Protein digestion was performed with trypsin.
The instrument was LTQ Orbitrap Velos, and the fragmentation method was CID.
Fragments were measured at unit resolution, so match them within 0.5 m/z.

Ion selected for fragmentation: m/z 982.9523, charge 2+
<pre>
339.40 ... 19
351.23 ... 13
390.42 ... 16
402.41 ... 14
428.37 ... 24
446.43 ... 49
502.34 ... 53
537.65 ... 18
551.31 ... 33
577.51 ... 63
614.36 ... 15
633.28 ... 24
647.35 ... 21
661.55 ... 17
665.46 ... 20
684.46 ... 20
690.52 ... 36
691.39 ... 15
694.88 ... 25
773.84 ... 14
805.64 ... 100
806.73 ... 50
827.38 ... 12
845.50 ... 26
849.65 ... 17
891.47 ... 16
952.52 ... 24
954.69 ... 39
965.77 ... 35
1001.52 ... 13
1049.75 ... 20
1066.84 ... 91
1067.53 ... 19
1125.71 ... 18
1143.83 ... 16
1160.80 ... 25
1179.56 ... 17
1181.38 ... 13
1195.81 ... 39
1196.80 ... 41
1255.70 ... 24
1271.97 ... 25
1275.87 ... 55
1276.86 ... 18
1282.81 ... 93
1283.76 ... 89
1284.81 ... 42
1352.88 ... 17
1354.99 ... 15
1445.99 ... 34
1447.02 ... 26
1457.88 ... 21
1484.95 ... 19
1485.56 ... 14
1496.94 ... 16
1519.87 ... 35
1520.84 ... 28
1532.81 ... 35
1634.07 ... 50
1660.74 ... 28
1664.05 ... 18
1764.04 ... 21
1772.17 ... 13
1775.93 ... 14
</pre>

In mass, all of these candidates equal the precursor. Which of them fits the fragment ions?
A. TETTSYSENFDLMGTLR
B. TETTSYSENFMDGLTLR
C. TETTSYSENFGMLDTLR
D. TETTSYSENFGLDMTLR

TETTSYSENFDLMGTLR, labeled A.

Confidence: very high
Peak labels:
y4-H2O 428.37
y4 446.43
b5-H2O 502.34
y5 577.51
b6-H2O 665.46
y6 690.52
y6+i 691.39
y7 805.64
y7+i 806.73
y8 952.52
y9-NH3 1049.75
y9 1066.84
b10 1160.80
y10 1195.81
b11 1275.87
b11+i 1276.86
y11 1282.81
y11+i 1283.76
y12 1445.99
y12+i 1447.02
b13 1519.87
b13+i 1520.84
y13 1532.81
y14 1634.07
b15-NH3 1660.74